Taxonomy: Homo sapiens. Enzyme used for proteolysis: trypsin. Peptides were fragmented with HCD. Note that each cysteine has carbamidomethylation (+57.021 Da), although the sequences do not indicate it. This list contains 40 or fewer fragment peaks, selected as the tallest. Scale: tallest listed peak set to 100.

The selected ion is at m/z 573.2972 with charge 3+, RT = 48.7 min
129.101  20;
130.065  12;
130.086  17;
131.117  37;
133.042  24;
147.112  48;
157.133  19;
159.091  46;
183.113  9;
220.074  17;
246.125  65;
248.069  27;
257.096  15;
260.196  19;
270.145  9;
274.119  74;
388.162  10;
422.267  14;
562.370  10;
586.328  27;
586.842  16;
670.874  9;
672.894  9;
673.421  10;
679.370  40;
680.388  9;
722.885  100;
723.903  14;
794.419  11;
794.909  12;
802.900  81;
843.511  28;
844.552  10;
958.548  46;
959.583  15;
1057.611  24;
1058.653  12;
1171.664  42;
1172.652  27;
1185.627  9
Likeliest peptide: ICSWNVDGLRAWIK
Estimated confidence: 99%
Formula: C78H120N22O20S
Precursor error: -4.2 ppm
Bond coverage: 10 of 13
Protein's organism: Homo sapiens
Observed mass: 1716.870 Da
Residues whose order the peaks leave open: G8-L9, R10-W12
Ions assigned:
129.101  y1-H2O
130.086  y1-NH3
133.042  imm. C(cam)
147.112  y1
159.091  imm. W
220.074  int CS-CO
246.125  a2
248.069  int CS
260.196  y2
274.119  b2
388.162  int SWN
422.267  y7²⁺
586.328  y10²⁺
673.421  y5
679.370  y11²⁺
722.885  y12²⁺
802.900  y13²⁺
843.511  y7
958.548  y8
1057.611  y9
1171.664  y10